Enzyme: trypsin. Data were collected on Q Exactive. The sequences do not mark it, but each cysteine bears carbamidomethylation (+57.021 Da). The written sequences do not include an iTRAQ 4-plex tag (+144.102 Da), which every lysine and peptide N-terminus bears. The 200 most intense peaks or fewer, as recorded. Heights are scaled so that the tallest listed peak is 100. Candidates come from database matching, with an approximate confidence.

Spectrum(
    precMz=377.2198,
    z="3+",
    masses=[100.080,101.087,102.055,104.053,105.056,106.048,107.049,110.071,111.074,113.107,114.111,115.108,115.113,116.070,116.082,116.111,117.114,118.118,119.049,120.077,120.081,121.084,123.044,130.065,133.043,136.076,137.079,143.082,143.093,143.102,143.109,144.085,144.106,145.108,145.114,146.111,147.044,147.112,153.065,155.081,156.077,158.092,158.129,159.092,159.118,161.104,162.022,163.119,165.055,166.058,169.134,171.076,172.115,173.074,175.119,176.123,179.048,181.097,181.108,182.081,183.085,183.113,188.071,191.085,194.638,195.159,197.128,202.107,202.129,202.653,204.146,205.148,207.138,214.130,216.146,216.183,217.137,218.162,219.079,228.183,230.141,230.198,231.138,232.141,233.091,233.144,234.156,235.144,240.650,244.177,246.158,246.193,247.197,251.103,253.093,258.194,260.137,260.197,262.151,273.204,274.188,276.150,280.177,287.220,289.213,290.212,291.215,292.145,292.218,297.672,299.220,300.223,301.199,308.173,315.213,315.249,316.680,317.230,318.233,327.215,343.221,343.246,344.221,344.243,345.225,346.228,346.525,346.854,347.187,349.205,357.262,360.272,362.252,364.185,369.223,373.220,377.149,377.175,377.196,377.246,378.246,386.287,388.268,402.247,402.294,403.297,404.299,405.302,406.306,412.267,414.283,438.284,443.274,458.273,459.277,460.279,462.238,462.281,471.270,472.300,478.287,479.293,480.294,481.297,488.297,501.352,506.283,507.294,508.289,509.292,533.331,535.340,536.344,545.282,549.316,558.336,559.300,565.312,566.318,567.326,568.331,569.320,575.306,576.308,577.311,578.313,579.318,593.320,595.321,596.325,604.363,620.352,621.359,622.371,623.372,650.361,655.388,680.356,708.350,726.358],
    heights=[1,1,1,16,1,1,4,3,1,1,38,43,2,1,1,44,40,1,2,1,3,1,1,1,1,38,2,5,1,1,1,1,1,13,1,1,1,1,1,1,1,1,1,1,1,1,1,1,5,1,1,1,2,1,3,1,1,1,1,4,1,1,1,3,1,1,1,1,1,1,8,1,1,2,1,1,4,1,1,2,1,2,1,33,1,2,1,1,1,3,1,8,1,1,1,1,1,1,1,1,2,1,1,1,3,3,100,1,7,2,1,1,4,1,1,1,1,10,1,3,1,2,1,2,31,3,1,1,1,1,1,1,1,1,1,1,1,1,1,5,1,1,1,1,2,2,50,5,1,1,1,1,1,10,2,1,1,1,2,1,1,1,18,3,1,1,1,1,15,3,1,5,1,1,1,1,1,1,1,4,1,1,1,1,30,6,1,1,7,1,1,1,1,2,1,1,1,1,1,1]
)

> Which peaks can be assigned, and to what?
291.215: y1 +K
404.299: y2 +I
202.653: y2 2+
535.340: y3 +M
622.371: y4 +S
232.141: b1 +S
345.225: b2 +L
508.289: b3 +Y
595.321: b4 +S
726.358: b5 +M
273.204: y1-H2O
274.188: y1-NH3
386.287: y2-H2O
604.363: y4-H2O
327.215: b2-H2O
577.311: b4-H2O
708.350: b5-H2O
204.146: a1
317.230: a2
480.294: a3
567.326: a4
191.085: SM-CO internal
219.079: SM internal
233.091: YS-H2O internal
251.103: YS internal
364.185: LYS internal
104.053: Imm-M
136.076: Imm-Y
145.108: tag ion
114.111: reporter ion
115.108: reporter ion
115.113: reporter ion
116.111: reporter ion
117.114: reporter ion
105.056: Imm-M isotope
118.118: reporter ion isotope
137.079: Imm-Y isotope
146.111: tag ion isotope
205.148: a1 isotope
233.144: b1 isotope
292.218: y1 isotope
318.233: a2 isotope
346.228: b2 isotope
405.302: y2 isotope
406.306: y2 2nd isotope
481.297: a3 isotope
509.292: b3 isotope
536.344: y3 isotope
568.331: a4 isotope
578.313: b4-H2O isotope
579.318: b4-H2O 2nd isotope
596.325: b4 isotope
623.372: y4 isotope

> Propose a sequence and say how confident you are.
SLYSMIK
Confidence: 90%
Close rivals: none

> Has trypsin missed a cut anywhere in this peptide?
None present.